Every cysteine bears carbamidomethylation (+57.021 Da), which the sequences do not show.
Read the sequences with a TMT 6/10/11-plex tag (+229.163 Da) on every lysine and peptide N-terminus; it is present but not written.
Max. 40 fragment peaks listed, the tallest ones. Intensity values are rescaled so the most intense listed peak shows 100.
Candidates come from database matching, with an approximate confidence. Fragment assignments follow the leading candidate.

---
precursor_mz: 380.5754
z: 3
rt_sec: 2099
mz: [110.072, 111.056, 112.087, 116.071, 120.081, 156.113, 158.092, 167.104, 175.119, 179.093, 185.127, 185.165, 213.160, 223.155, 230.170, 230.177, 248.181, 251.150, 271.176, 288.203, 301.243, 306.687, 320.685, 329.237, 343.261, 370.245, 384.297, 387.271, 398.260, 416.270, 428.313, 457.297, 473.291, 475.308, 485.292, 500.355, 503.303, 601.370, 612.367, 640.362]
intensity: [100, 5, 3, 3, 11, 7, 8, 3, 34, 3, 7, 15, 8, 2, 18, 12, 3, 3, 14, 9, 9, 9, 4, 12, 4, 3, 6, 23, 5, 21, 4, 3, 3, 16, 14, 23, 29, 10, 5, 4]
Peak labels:
m/z 110.072: imm. H
m/z 175.119: y1
m/z 503.303: b3
m/z 387.271: y3
m/z 500.355: y4
m/z 416.270: b2
m/z 230.170: whole tag
m/z 475.308: a3
m/z 185.165: int LV-CO
m/z 485.292: b3-H2O
m/z 271.176: y2-NH3
m/z 329.237: b1
m/z 301.243: a1
m/z 288.203: y2
m/z 158.092: y1-NH3
m/z 213.160: int LV
m/z 398.260: b2-H2O
m/z 612.367: a4
m/z 640.362: b4
m/z 320.685: b4++
m/z 251.150: int HL
m/z 370.245: y3-NH3
m/z 112.087: imm. R-NH3
m/z 223.155: int HL-CO
Ranked matches:
#1 VSSHLVLR (0.99)
Modifications: only the fixed ones | Elemental formula: C48[13C]4H91N14[15N]O13 | Calculated mass: 1138.7025 Da | Error: +1.6 ppm | Matched intensity: 80%

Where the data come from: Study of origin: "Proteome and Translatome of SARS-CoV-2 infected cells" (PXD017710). Sampled organism(s): Homo sapiens. Enzymatic digestion was performed using trypsin. Instrument: Q Exactive HF; fragmentation: HCD.